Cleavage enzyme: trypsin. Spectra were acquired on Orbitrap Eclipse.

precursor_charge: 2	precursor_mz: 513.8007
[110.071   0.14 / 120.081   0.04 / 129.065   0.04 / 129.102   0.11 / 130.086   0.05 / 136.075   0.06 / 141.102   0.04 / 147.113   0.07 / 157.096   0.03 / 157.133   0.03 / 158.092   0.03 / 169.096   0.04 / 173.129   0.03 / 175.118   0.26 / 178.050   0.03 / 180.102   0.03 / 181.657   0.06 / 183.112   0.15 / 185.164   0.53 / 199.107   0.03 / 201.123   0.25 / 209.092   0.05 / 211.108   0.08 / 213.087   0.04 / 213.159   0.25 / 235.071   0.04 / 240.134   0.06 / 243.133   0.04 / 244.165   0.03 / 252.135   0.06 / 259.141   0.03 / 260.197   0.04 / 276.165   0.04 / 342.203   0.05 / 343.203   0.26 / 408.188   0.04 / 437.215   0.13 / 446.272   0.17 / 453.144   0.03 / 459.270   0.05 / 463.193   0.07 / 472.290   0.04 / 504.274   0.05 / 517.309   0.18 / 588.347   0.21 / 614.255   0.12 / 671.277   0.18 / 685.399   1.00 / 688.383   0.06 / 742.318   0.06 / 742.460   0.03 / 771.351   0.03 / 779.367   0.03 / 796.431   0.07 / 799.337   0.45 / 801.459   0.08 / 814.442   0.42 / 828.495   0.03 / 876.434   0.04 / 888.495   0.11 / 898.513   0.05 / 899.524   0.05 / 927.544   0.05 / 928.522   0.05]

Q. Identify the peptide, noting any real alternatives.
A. LDIPAATAVR
Reliability: 99%
Lower-ranked matches: n/a

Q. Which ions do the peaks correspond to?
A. [(175.12, "y1+"), (446.27, "y4+"), (517.31, "y5+"), (588.35, "y6+"), (685.40, "y7+"), (343.20, "y7++"), (342.20, "b3+"), (158.09, "y1-NH3+"), (211.11, "b2-H2O+"), (201.12, "a2+"), (240.13, "internal-PAA")]

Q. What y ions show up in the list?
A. y1, y4, y5, y6 and y7.

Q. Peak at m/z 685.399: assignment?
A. m/z 685.399 corresponds to y7+, i.e. the last 7 residues (PAATAVR), charge 1+.

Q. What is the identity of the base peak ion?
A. Peak at m/z 685.399, assigned y7+: the last 7 residues (PAATAVR), charge 1+.

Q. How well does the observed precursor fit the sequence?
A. By calculation the m/z is 513.8007, which means an error of -0.1 ppm.